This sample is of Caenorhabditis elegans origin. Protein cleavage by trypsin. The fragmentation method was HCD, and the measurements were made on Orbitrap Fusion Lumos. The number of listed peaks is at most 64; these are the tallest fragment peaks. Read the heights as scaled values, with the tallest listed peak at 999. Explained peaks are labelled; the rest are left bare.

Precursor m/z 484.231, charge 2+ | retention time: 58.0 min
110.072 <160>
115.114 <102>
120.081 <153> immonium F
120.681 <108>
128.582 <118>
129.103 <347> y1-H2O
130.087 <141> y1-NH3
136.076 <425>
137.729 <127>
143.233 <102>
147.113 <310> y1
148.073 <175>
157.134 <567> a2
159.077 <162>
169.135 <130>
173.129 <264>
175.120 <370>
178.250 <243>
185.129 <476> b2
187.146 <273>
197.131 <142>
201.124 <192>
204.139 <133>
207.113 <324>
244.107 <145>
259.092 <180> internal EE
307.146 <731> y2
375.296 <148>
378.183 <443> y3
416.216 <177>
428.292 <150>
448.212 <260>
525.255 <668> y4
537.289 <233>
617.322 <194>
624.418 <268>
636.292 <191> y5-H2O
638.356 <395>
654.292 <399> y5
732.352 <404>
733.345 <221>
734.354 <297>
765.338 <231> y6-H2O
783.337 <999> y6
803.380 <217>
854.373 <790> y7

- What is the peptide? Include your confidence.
  LAEEFAC[Carbamidomethyl]K
Assignment confidence: confident

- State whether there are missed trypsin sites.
  No missed cleavages.

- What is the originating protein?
  EGF-like domain-containing protein (gldi-2, Q7JP80), residues 258 to 265.

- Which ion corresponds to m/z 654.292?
  Identity of m/z 654.292: y5 - the last 5 residues (EFACK), charge 1+.